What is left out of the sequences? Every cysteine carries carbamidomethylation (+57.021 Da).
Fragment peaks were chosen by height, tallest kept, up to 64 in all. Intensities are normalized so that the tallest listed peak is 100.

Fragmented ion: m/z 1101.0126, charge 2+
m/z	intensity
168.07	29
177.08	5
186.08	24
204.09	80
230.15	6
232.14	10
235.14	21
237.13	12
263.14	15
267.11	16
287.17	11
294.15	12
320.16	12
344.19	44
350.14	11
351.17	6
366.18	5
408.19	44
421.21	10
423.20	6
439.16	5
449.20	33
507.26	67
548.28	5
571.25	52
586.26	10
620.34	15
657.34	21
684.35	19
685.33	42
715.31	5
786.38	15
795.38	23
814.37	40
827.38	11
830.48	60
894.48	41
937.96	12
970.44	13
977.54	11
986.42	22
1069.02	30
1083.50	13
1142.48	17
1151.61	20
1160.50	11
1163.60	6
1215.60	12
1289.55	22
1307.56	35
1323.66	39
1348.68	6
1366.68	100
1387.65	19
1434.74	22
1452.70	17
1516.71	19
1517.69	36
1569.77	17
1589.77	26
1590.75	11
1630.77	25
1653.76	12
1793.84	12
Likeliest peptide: VYGEVHEGDSSFPLIYGGM(+15.99)K
Confidence: 0.99
Modifications: oxidation on M19
Elemental formula: C99H145N23O32S
Theoretical neutral mass: 2200.0147 Da
Measured neutral mass: 2200.011 Da
Order taken from the database: V1-Y2, G8-D9, P13-L14, M19-K20
Peak annotations:
  294.15 y2
  351.17 y3
  408.19 y4
  571.25 y5
  684.35 y6
  894.48 y8
  1215.60 y11
  1387.65 y13
  1516.71 y14
  1653.76 y15
  827.38 y15 2+
  263.14 b2
  320.16 b3
  449.20 b4
  548.28 b5
  685.33 b6
  814.37 b7
  986.42 b9
  1160.50 b11
  1307.56 b12
  1517.69 b14
  1630.77 b15
  1793.84 b16
  230.15 y2-CH4SO
  287.17 y3-CH4SO
  344.19 y4-CH4SO
  507.26 y5-CH4SO
  620.34 y6-CH4SO
  830.48 y8-CH4SO
  977.54 y9-CH4SO
  1151.61 y11-CH4SO
  1323.66 y13-CH4SO
  1452.70 y14-CH4SO
  1589.77 y15-CH4SO
  795.38 y15-CH4SO 2+
  1142.48 b11-H2O
  1289.55 b12-H2O
  235.14 a2
  421.21 a4
  657.34 a6
  786.38 a7
  1069.02 p-CH4SO 2+
  237.13 int(VH)
  267.11 int(HE)
  350.14 int(YGE)
  423.20 int(GEVH)
  439.16 int(HEGD)

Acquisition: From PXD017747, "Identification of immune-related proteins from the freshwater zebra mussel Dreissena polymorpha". Taxon: Dreissena polymorpha. Protease: trypsin. Acquisition was done on Q Exactive HF.